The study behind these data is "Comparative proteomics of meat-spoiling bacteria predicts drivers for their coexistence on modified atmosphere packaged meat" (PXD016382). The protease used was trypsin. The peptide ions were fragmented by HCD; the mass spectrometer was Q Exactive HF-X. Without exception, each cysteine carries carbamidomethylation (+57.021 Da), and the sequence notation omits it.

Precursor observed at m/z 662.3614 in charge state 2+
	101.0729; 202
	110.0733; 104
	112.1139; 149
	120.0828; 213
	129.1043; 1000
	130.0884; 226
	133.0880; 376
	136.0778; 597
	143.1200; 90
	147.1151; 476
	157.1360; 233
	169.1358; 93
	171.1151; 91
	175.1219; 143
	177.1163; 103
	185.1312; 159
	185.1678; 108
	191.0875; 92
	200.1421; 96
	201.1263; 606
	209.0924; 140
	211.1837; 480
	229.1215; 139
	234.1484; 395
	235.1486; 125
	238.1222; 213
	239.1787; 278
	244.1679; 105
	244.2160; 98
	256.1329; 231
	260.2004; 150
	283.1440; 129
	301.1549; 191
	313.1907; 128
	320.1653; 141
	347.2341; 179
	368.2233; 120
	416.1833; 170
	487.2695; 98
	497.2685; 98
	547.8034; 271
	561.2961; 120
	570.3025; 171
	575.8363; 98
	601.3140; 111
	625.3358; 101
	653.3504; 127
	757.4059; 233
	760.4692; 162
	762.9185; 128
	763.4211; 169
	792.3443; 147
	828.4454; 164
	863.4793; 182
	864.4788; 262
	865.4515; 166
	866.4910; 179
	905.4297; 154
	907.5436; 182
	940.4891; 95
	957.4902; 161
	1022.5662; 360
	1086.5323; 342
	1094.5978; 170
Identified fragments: -
Match: unidentified
Precursor neutral mass: 1322.708 Da